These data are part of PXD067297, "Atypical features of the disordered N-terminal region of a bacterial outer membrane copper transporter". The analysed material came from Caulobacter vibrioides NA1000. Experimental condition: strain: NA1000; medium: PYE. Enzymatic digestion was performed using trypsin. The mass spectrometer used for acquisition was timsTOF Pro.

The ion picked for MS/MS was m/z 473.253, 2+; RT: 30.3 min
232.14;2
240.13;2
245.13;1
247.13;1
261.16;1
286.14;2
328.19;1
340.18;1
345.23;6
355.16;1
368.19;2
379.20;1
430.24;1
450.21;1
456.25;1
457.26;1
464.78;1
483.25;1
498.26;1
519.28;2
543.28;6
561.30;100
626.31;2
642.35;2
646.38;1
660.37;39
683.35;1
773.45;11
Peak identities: 232.14 (y2), 345.23 (y3), 561.30 (y5), 660.37 (y6), 773.45 (y7), 286.14 (b3), 328.19 (y3-NH3), 642.35 (y6-H2O)
ID: GDLVSELGR
ID confidence: high
Calculated monoisotopic mass: 944.4927 Da; Share of listed intensity explained: 84%; Backbone bonds with an ion: 5 of 8; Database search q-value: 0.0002; Protein's organism: Caulobacter vibrioides; Neutral mass: 944.491 Da; Order taken from the database: G1-D2, S5-E6, G8-R9